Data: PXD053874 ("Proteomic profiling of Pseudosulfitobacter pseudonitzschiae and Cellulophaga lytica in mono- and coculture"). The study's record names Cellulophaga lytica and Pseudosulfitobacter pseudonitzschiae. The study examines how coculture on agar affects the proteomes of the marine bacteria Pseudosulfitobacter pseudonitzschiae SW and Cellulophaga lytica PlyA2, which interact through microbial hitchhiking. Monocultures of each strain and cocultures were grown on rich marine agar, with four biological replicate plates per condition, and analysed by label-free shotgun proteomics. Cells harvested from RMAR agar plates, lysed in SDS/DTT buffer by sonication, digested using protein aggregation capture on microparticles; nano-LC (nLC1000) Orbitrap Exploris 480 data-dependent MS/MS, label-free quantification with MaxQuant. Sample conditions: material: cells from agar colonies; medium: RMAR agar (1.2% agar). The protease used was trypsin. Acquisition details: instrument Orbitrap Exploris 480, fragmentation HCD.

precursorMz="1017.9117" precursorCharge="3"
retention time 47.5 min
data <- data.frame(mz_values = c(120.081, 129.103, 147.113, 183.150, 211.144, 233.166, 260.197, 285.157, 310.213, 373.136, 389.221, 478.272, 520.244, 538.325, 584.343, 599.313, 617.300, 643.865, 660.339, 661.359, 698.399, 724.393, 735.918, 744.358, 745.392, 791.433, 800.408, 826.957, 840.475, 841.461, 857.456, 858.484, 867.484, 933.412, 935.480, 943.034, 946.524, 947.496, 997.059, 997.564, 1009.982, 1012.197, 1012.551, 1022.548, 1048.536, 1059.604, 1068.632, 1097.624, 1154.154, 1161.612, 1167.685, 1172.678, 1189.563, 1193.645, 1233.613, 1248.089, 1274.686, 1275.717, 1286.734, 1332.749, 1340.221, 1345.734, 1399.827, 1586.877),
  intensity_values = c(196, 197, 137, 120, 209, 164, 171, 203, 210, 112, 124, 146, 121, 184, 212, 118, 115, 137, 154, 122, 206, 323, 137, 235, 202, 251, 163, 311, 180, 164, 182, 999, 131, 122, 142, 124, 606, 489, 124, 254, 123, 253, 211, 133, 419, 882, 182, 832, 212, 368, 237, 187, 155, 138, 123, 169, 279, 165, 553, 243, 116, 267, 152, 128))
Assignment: FLQNNKIPLVIDADALNIISENKDLLK [0.99]
Modifications: none
Calculated mass: 3050.7016 Da
Share of listed intensity explained: 62%
Backbone bonds with an ion: 17 of 26
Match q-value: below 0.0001
Source protein: Bifunctional NAD(P)H-hydrate repair enzyme (nnrE, F0RHG2)
Protein positions: 339-365
Ions assigned: F immonium (120.08) | y1-H2O (129.10) | y1 (147.11) | internal IP-CO (183.15) | internal IP (211.14) | a2 (233.17) | y2 (260.20) | internal PLV (310.21) | internal DADA (373.14) | b3 (389.22) | b8 2+ (478.27) | internal PLVID (538.33) | b10 2+ (584.34) | b5 (617.30) | y11 2+ (643.87) | b12 2+ (698.40) | y13 2+ (735.92) | b6 (745.39) | b14 2+ (791.43) | b15 2+ (826.96) | b7-H2O (840.48) | b7-NH3 (841.46) | b7 (858.48) | y17 2+ (943.03) | y8 (946.52) | b18 2+ (997.06) | b18 2+ 13C (997.56) | y9 (1059.60) | b9 (1068.63) | y20 2+ (1097.62) | y21 2+ (1154.15) | b10 (1167.69) | y10 (1172.68) | y11 (1286.73) | b24 2+ (1340.22) | y12 (1399.83)